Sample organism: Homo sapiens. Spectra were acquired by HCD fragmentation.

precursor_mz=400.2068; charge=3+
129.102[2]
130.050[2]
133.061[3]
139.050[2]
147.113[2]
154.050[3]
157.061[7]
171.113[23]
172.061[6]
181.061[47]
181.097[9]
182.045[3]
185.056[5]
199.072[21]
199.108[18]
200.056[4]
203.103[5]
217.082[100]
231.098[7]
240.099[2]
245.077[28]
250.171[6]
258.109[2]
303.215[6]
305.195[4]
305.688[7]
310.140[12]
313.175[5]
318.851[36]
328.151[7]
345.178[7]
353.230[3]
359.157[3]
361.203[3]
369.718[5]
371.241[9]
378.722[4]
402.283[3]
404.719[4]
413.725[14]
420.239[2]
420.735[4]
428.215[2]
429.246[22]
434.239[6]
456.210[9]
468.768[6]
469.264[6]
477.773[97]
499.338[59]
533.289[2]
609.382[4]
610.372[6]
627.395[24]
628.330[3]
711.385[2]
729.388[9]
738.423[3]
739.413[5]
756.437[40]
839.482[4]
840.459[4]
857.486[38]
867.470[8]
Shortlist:
#1 DEPTEQPVRK: 99%
Mods: none | Elemental formula: C50H83N15O19 | Mass error: -0.3 ppm | Order not fixed by the main ion series: D1-E2
Assignments:
129.102[2] y1-H2O+
130.050[2] ?
133.061[3] ?
139.050[2] ?
147.113[2] y1+
154.050[3] ?
157.061[7] ?
171.113[23] internal PT-CO
172.061[6] ?
181.061[47] ?
181.097[9] internal PT-H2O
182.045[3] ?
185.056[5] ?
199.072[21] ?
199.108[18] internal PT
200.056[4] ?
203.103[5] internal TE-CO
217.082[100] a2+
231.098[7] internal TE
240.099[2] internal EQ-H2O
245.077[28] b2+
250.171[6] y4++
258.109[2] internal EQ
303.215[6] y2+
305.195[4] ?
305.688[7] y5-NH3++
310.140[12] internal EPT-H2O
313.175[5] ?
318.851[36] y8+++
328.151[7] internal EPT
345.178[7] ?
353.230[3] internal PVR
359.157[3] internal TEQ
361.203[3] ?
369.718[5] y6-H2O++
371.241[9] ?
378.722[4] y6++
402.283[3] y3+
404.719[4] ?
413.725[14] ?
420.239[2] y7-H2O++
420.735[4] y7-NH3++
428.215[2] ?
429.246[22] y7++
434.239[6] ?
456.210[9] internal PTEQ
468.768[6] y8-H2O++
469.264[6] y8-NH3++
477.773[97] y8++
499.338[59] y4+
533.289[2] y9-H2O++
609.382[4] ?
610.372[6] y5-NH3+
627.395[24] y5+
628.330[3] ?
711.385[2] ?
729.388[9] ?
738.423[3] y6-H2O+
739.413[5] y6-NH3+
756.437[40] y6+
839.482[4] y7-H2O+
840.459[4] y7-NH3+
857.486[38] y7+
867.470[8] ?